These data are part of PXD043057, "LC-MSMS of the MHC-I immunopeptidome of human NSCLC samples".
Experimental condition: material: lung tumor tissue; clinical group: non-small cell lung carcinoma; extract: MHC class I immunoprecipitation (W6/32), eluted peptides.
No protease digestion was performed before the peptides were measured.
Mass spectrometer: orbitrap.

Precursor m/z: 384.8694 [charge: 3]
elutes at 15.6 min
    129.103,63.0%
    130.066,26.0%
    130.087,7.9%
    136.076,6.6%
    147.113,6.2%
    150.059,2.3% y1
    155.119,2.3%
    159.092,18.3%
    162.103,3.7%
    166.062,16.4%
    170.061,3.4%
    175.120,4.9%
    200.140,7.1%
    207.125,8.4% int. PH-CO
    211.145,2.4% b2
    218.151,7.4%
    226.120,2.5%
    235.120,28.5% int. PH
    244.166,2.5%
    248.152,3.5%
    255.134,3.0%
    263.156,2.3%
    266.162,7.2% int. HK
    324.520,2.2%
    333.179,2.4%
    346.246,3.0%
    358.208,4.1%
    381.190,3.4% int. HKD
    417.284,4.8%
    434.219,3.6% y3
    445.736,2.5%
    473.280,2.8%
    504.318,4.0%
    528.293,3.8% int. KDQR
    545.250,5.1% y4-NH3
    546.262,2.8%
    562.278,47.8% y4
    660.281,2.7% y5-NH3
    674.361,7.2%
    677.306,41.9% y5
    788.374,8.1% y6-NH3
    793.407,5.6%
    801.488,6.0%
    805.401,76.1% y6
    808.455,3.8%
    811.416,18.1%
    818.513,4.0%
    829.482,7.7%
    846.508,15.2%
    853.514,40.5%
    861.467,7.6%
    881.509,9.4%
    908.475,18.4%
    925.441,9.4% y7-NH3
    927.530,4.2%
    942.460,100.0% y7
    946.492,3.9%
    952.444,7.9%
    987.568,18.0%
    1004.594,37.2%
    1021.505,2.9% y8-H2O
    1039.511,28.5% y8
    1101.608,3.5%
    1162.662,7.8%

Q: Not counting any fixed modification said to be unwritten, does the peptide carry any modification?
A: No modifications to list.

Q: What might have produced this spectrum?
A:
#1 LPHKDQRQM: 99%

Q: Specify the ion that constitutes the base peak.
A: It is y7 at m/z 942.460: the last 7 residues (HKDQRQM), charge 1+.